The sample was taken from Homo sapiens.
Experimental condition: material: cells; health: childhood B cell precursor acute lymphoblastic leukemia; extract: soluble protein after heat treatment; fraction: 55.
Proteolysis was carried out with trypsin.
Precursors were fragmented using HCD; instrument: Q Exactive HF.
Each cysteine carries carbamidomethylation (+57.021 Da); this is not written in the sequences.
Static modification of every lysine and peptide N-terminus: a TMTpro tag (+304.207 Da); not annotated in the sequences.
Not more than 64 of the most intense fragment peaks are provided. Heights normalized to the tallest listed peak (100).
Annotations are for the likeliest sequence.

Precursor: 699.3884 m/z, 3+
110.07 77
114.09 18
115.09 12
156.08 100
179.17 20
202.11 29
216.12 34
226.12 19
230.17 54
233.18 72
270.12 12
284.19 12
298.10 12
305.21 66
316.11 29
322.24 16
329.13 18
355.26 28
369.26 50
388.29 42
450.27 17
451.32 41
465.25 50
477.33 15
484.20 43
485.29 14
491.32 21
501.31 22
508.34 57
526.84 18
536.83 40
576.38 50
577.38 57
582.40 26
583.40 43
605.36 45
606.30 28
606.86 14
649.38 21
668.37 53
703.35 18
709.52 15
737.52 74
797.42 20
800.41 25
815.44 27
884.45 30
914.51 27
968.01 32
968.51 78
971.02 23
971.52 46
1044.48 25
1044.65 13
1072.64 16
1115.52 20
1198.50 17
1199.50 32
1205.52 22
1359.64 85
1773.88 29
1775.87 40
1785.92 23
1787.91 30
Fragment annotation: 305.21 -> tag ion, 369.26 -> b1++, 451.32 -> y1, 491.32 -> b3++, 508.34 -> y2, 526.84 -> b4++, 606.86 -> b5++, 668.37 -> y3, 709.52 -> a1, 737.52 -> b1, 797.42 -> y4, 884.45 -> y5, 1044.48 -> y6, 1115.52 -> y7, 1359.64 -> y9
Peptide: KPFACSECGK (0.99)
Mods: only the fixed ones
Formula: C73[13C]21H153N17[15N]6O25S2
Calculated monoisotopic mass: 2095.1376 Da
Bonds covered: 8 of 9
Protein match: Zinc finger protein 460 (ZNF460, Q14592)
Taxon: Homo sapiens
Measured neutral mass: 2095.143 Da